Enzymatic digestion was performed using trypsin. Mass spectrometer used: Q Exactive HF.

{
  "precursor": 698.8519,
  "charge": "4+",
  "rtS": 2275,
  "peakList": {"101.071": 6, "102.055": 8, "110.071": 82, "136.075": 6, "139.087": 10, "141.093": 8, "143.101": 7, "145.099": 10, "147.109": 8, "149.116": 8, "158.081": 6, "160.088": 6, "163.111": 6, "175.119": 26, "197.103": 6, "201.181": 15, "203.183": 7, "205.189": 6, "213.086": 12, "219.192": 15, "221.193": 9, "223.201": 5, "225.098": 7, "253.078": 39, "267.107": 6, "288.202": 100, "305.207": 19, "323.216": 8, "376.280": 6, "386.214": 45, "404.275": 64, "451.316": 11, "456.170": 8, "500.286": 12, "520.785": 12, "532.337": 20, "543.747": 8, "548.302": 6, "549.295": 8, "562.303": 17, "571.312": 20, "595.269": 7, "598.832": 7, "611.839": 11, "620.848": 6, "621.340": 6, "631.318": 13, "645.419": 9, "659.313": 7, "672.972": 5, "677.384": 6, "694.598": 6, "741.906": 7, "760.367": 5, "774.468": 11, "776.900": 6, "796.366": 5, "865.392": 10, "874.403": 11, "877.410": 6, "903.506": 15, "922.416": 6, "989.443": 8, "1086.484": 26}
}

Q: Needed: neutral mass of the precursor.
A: M = (m/z − 1.00728) × 4 = 2791.378 Da.

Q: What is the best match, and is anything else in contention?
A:
#1 (+304.21)-VQIEEHTVIESHPDNEMPDLR, 99%

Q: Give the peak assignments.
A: 101.071 immonium Q | 102.055 immonium E | 110.071 immonium H | 175.119 y(1) | 197.103 internal SH-28 | 213.086 internal PD | 225.098 internal SH | 267.107 internal EH | 288.202 y(2) | 376.280 a(1) | 404.275 b(1) | 456.170 internal PDNE | 500.286 y(4) | 520.785 b(6)(2+) | 532.337 b(2) | 543.747 y(9)(2+) | 562.303 b(7)-18(2+) | 571.312 b(7)(2+) | 611.839 b(8)-18(2+) | 620.848 b(8)(2+) | 631.318 y(5) | 645.419 b(3) | 677.384 b(9)(2+) | 694.598 prec-17(4+) | 741.906 b(10)(2+) | 760.367 y(6) | 774.468 b(4) | 776.900 b(11)-17(2+) | 874.403 y(7) | 903.506 b(5) | 989.443 y(8) | 1086.484 y(9)

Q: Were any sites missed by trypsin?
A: Missed cleavages: none.

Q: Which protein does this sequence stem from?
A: NEDD8-activating enzyme E1 regulatory subunit (C7M84_004912, A0A423TJ75), residues 169 to 189.

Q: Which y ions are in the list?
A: y1, y2, y4, y5, y6, y7, y8 and y9.

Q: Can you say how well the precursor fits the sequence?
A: Since the calculated m/z is 698.8511, the error works out to +1.1 ppm.